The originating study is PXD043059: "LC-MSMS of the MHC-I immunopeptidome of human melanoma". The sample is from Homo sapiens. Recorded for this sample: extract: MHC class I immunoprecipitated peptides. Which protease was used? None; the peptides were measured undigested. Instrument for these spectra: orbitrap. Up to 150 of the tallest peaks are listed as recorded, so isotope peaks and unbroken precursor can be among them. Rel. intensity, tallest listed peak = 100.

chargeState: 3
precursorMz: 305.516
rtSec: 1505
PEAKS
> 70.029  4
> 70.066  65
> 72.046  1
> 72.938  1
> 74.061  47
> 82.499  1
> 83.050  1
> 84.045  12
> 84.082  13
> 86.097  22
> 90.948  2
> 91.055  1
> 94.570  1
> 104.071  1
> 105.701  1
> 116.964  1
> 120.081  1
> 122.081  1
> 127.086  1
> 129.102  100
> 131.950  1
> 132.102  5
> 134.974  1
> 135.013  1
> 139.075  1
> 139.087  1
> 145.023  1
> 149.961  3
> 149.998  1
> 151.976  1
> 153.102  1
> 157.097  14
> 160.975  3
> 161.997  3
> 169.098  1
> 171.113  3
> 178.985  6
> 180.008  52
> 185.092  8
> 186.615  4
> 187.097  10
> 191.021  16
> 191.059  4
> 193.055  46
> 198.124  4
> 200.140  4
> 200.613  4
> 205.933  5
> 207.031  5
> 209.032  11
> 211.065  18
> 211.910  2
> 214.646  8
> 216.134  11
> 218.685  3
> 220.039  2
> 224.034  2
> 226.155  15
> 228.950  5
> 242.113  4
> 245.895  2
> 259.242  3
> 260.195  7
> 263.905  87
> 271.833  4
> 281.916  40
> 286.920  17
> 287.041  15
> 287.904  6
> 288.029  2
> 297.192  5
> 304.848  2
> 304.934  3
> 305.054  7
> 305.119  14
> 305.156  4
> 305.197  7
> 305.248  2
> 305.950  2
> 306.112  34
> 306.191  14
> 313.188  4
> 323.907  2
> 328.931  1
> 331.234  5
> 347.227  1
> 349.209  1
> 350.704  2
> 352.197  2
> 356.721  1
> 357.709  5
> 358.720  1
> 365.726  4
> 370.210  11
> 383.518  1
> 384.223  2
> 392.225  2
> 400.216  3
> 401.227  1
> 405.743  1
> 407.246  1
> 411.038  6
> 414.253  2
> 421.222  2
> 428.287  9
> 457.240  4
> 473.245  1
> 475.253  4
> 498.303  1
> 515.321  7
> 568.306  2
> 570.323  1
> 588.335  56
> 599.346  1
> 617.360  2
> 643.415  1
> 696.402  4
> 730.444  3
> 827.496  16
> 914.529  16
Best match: SPSKSPAKL
Probability: 0.99
Other contenders: n/a
Backbone bonds with an ion: 8 of 8
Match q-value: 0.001
Precursor neutral mass: 913.526 Da
Order not fixed by the main ion series: none
Fragment matches: P immonium (70.066) | L/I immonium (86.097) | prec (914.529) | y8 (827.496) | a2 (157.097) | K-NH3 immonium (84.082) | y4 (428.287) | b2 (185.092) | y4^2 (214.646) | y2 (260.195) | y5 (515.321) | y3 (331.234) | int(PAK) (297.192) | y1 (132.102) | b4^2 (200.613) | y7^2 (365.726) | int(PSK) (313.188) | y7 (730.444) | b4 (400.216) | int(KSPA) (384.223) | y8^2 (414.253) | int(PSKSPA) (568.306) | b8^2 (392.225) | y7-H2O^2 (356.721) | y6 (643.415) | y8-NH3^2 (405.743)